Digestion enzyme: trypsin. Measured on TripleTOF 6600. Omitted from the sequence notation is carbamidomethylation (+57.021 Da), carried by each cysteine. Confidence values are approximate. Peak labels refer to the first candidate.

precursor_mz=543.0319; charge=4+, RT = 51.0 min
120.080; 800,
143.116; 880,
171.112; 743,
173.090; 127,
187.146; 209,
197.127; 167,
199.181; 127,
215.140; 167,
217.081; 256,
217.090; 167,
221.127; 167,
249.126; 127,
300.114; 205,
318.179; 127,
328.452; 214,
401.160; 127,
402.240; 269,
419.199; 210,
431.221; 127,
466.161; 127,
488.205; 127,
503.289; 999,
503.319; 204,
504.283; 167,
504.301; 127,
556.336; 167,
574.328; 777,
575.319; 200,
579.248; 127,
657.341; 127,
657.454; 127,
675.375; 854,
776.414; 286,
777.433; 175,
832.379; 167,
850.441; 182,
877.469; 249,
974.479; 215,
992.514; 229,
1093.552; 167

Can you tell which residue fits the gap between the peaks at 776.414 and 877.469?
The gap is 101.055, which matches threonine (T), residue mass 101.048.

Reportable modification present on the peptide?
Nope.

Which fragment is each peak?
m/z 120.080: imm(F)
m/z 143.116: a2
m/z 171.112: b2
m/z 173.090: int TA
m/z 187.146: int TL-CO
m/z 197.127: int TL-H2O
m/z 215.140: int TL
m/z 217.081: int TD
m/z 221.127: int FT-CO
m/z 249.126: int FT
m/z 318.179: b3
m/z 402.240: y3
m/z 503.289: y4
m/z 504.301: y4 isotope
m/z 574.328: y5
m/z 675.375: y6
m/z 776.414: y7
m/z 832.379: b8-H2O
m/z 877.469: y8
m/z 974.479: y9-H2O
m/z 1093.552: y10

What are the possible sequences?
GLFTSDQTLLTDTTTATQVR
P(correct): 99%

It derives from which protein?
Peroxidase 5 (GSVIVT00037159001, A7QEU4), residues 268 to 287 (other genes whose proteins hold it: 3).